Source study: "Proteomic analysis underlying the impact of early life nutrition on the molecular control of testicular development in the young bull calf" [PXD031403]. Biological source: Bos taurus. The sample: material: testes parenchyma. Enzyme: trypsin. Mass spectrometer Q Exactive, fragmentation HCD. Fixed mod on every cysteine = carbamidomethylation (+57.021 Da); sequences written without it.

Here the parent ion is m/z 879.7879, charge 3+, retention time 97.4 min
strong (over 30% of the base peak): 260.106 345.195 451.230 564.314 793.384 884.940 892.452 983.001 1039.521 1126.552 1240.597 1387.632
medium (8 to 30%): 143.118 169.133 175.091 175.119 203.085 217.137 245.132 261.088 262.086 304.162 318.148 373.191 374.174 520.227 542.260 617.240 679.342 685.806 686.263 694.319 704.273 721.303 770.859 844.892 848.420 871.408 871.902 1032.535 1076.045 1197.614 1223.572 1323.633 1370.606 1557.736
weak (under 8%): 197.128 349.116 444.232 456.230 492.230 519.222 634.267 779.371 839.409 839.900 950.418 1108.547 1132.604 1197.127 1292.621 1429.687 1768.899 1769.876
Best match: IMELSVPVPLEHDTDISESGISLR (fairly high)
Theoretical neutral mass: 2636.3367 Da; Error: +1.9 ppm; Share of listed intensity explained: 18%; Residues whose order the peaks leave open: I1-M2, P7-V8, P9-E11, D13-L23
Fragment ions: 175.119: y1 +R | 1292.621: y12 | 1429.687: y13 +H | 884.940: y16²⁺ +PLE | 983.001: y18²⁺ +PV | 1032.535: y19²⁺ +V | 1076.045: y20²⁺ +S | 1132.604: y21²⁺ +L | 1197.127: y22²⁺ +E | 245.132: b2 +IM | 374.174: b3 +E | 770.859: y14-H2O²⁺ | 217.137: a2